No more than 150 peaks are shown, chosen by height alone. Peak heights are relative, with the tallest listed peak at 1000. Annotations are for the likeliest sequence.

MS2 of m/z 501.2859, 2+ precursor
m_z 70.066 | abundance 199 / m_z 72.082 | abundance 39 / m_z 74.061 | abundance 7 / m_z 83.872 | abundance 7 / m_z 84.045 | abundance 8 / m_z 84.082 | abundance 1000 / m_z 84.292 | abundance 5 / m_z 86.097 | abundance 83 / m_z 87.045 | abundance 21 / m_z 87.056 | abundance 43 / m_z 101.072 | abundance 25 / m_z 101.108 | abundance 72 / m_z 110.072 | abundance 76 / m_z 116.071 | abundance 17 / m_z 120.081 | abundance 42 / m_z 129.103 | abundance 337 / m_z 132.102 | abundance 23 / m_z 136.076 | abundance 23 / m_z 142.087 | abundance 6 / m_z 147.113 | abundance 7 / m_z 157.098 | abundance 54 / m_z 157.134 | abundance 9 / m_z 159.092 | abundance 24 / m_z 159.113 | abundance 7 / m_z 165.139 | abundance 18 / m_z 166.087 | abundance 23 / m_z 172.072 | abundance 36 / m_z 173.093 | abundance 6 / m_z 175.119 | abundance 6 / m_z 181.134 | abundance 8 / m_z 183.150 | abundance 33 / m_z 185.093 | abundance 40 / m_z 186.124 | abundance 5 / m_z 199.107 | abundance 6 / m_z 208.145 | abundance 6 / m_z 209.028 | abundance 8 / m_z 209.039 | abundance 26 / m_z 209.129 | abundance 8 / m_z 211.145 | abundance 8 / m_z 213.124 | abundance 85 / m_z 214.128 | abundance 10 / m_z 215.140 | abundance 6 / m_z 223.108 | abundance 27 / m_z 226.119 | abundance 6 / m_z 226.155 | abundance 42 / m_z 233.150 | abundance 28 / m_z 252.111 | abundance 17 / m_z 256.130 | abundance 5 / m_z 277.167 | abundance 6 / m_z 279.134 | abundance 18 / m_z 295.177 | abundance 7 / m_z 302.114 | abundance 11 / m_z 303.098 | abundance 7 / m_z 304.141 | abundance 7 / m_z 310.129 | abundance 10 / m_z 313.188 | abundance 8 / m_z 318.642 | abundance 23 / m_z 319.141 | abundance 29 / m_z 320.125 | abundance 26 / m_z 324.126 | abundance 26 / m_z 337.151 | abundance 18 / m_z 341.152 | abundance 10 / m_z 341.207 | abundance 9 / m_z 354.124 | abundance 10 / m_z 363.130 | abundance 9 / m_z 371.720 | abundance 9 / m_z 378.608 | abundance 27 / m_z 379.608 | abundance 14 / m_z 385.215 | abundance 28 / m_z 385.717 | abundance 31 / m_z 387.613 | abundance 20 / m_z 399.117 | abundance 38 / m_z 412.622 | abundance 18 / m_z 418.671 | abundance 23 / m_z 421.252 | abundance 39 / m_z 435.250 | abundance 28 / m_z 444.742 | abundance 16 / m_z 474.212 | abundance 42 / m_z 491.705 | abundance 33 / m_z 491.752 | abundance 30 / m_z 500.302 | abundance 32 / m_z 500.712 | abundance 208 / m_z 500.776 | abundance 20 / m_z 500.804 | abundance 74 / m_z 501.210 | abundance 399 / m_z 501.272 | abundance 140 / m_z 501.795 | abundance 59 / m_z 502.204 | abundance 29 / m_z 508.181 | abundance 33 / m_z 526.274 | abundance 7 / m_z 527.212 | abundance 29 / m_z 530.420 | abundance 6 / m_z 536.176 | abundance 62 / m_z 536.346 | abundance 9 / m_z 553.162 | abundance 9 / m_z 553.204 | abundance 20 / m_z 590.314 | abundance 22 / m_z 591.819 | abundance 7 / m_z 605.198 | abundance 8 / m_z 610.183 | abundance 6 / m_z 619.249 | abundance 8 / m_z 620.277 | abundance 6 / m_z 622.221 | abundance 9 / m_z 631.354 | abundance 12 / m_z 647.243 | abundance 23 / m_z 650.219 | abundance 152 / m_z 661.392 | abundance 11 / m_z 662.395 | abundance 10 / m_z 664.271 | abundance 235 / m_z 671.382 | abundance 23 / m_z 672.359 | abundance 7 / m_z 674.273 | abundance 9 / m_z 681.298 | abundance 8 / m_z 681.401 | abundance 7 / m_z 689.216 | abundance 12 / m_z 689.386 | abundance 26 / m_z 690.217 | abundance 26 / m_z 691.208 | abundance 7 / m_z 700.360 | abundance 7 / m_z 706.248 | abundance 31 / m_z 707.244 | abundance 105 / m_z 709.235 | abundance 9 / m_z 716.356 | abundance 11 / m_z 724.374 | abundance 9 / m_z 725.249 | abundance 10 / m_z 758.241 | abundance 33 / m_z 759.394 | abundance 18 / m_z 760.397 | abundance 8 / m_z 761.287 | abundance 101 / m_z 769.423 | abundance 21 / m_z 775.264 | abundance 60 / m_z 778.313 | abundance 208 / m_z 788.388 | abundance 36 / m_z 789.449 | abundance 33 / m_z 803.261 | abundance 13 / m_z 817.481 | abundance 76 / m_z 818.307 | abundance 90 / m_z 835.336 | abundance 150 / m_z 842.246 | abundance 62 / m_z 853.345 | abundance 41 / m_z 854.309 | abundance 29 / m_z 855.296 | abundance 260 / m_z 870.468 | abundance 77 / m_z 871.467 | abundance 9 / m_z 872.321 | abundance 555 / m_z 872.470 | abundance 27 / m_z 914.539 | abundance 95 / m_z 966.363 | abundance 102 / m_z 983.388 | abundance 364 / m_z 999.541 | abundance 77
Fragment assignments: P immonium (70.07); V immonium (72.08); T immonium (74.06); K-NH3 immonium (84.08); L/I immonium (86.10); N immonium (87.06); K immonium (101.11); y1 (132.10); a2 (157.10); b2 (185.09); y2-H2O (215.14); y2 (233.15); b3-H2O (295.18); b3 (313.19); b7²⁺ (385.22); y5 (590.31); y6-NH3 (672.36); y6 (689.39); b7 (769.42); y7 (817.48); b8 (870.47); b8 M+1 (871.47); y8 (914.54)
Call: SPKVNKDTL [fairly high, 90%]
Formula: C43H76N12O15
Theoretical neutral mass: 1000.5553 Da
Matched intensity: 25%
Bonds covered: 6 of 8
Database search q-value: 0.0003
Observed mass: 1000.557 Da

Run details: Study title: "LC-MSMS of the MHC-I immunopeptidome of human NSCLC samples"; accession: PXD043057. The sample was prepared from Homo sapiens. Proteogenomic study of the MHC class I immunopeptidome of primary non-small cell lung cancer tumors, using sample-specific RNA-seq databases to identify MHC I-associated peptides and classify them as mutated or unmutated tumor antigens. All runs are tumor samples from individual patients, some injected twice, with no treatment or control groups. Sample conditions: material: lung tumor tissue; clinical group: non-small cell lung carcinoma; extract: MHC class I immunoprecipitation (W6/32), eluted peptides. Digestion protocol: none (no protease). Which instrument? orbitrap.